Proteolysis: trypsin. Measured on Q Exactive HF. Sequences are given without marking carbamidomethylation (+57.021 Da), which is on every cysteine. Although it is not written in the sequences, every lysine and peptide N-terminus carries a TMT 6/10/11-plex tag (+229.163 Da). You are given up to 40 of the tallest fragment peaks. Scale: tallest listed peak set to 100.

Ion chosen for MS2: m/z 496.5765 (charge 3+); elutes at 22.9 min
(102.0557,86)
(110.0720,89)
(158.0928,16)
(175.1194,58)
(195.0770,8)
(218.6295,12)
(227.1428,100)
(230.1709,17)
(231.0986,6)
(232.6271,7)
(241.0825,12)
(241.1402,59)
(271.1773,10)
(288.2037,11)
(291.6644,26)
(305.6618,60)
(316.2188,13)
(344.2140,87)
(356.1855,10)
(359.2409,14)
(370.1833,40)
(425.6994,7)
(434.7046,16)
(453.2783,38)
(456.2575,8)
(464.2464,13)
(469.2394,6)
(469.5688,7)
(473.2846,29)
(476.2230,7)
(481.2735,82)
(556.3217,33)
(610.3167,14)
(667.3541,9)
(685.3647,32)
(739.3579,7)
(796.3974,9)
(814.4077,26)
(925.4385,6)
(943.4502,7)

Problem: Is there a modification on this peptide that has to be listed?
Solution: Yes. On the peptide: oxidation on M6.

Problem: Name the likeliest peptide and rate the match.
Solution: NHEEEM[Oxidation]NALR, 0.99

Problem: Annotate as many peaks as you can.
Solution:
y1	175.1194
y2	288.2037
y3	359.2409
y4	473.2846
b1	344.2140
b2	481.2735
b2 2+	241.1402
b3	610.3167
b3 2+	305.6618
b4	739.3579
b4 2+	370.1833
b5 2+	434.7046
y1-NH3	158.0928
y2-NH3	271.1773
y4-NH3	456.2575
y5-CH4SO	556.3217
y6-CH4SO	685.3647
y7-CH4SO	814.4077
y8-CH4SO	943.4502
b2-NH3	464.2464
b2-NH3 2+	232.6271
b5-H2O 2+	425.6994
a1	316.2188
a2	453.2783
E immonium	102.0557
H immonium	110.0720
cleaved tag	230.1709